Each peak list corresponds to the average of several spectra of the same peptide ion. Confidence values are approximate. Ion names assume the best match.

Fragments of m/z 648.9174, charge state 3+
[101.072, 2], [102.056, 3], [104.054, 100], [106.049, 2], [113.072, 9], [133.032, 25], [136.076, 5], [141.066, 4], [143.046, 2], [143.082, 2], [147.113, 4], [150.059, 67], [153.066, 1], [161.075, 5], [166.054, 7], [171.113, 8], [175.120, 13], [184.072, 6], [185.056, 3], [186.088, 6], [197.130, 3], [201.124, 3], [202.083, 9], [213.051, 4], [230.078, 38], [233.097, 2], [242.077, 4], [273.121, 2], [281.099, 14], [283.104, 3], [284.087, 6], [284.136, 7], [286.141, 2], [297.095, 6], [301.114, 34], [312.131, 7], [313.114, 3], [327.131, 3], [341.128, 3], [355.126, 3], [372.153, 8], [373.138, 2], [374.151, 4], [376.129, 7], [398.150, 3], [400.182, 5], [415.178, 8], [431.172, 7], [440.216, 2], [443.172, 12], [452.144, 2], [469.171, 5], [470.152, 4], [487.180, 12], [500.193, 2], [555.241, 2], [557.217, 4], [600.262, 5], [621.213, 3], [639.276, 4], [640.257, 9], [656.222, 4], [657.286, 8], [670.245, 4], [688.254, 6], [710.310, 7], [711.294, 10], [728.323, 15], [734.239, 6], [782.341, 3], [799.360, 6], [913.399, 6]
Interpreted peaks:
150.059	y1 +M
281.099	y2 +M
656.222	y7
230.078	b2 +ND
301.114	b3 +A
372.153	b4 +A
487.180	b5 +D
600.262	b6 +L
657.286	b7 +G
728.323	b8 +A
799.360	b9 +A
913.399	b11 +GG
213.051	b2-NH3
283.104	b3-H2O
284.087	b3-NH3
355.126	b4-NH3
469.171	b5-H2O
470.152	b5-NH3
639.276	b7-H2O
640.257	b7-NH3
710.310	b8-H2O
711.294	b8-NH3
782.341	b9-NH3
202.083	a2
273.121	a3
143.082	AA internal
171.113	LG internal
186.088	AGG internal
286.141	DLG internal
373.138	DAAD internal
104.054	imm M
Top candidate: NDAADLGAAGGMGGMGGM[Oxidation]GGMM [75%] or NDAADLGAAGGMGGMGGMGGM[Oxidation]M [15%]
Localization is not certain.
Protein match: Chaperonin GroEL (groEL, P0A6F5)

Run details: The sample originates from Escherichia coli. Fragmentation was carried out by HCD.